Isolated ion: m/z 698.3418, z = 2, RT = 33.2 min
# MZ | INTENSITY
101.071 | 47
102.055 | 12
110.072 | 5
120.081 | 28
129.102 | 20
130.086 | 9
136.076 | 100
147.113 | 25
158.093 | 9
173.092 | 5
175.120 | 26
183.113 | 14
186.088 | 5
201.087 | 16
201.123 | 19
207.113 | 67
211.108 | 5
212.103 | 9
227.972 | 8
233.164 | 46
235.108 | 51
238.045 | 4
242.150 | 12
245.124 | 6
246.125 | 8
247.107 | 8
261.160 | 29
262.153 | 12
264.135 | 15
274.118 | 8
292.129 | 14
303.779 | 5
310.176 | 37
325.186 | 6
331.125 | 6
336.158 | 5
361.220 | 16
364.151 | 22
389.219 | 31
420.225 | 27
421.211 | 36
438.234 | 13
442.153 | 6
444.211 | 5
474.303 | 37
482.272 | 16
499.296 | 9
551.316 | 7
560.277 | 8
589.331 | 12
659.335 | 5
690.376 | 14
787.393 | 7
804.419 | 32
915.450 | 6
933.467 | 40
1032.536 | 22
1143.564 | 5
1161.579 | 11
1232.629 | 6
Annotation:
immonium E	102.055
immonium Y	136.076
y(1)-NH3	158.093
AE-CO internal	173.092
y(1)	175.120
AE internal	201.087
a(2)	207.113
b(2)	235.108
y(2)-NH3	245.124
y(2)	262.153
NTD internal	331.125
a(3)	336.158
y(3)	361.220
b(3)	364.151
VENT internal	444.211
y(4)	474.303
y(5)	589.331
y(6)	690.376
y(7)-NH3	787.393
y(7)	804.419
y(8)-H2O	915.450
y(8)	933.467
y(9)	1032.536
y(10)-H2O	1143.564
y(10)	1161.579
y(11)	1232.629
Candidate: YAEVENTDIVSR
How sure: near certain, 99%
Modifications: none
Formula: C59H94N16O23
Theoretical neutral mass: 1394.6678 Da
Precursor error: +0.9 ppm
Intensity explained: 50%
Protein: Neither inactivation nor afterpotential protein C (ninaC, P10676)
Protein's organism: Drosophila melanogaster
Neutral mass: 1394.669 Da
Residues the ladder does not order: none

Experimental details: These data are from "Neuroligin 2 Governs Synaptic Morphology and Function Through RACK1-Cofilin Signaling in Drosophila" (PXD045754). Organism(s): Drosophila melanogaster. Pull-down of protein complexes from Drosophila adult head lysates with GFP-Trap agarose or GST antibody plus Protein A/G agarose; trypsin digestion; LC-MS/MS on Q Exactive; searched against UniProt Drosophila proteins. Proteins were digested with trypsin. Measured on Q Exactive (HCD).